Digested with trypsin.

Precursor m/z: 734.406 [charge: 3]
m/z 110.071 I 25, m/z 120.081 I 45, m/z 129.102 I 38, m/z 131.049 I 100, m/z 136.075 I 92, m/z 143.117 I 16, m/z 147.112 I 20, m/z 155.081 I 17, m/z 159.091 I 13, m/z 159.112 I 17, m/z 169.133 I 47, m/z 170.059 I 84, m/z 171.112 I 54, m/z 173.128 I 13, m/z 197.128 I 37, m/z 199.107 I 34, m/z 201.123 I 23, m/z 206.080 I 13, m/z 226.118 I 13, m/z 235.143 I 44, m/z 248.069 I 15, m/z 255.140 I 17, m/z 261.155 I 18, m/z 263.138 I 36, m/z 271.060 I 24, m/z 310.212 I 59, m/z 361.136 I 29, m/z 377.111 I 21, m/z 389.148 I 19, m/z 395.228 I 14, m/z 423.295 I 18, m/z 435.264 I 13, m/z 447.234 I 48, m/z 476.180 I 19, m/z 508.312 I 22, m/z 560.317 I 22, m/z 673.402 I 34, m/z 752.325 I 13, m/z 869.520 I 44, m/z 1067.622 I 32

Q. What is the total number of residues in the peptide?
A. 19 residues.

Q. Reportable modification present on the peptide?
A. Yes, namely carbamidomethylation on C5.

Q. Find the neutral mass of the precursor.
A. 2200.196 Da, obtained as 3 × (m/z − 1.00728).

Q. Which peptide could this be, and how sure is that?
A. VYLSC[Carbamidomethyl]EVIGIPTPVLIWNK (99%)

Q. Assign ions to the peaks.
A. y1-H2O at 129.102, Y immonium at 136.075, y1 at 147.112, W immonium at 159.091, a2 at 235.143, y2 at 261.155, b2 at 263.138, int PVL at 310.212, int SC[Carbamidomethyl]E at 377.111, int C[Carbamidomethyl]EV at 389.148, int PTPV at 395.228, int PVLI at 423.295, y7++ at 435.264, y3 at 447.234, int SC[Carbamidomethyl]EV at 476.180, int PTPVL at 508.312, y4 at 560.317, y5 at 673.402, b6 at 752.325, y7 at 869.520, y9 at 1067.622

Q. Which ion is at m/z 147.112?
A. The ion y1 gives the peak at m/z 147.112; it corresponds to the last residue (K), charge 1+.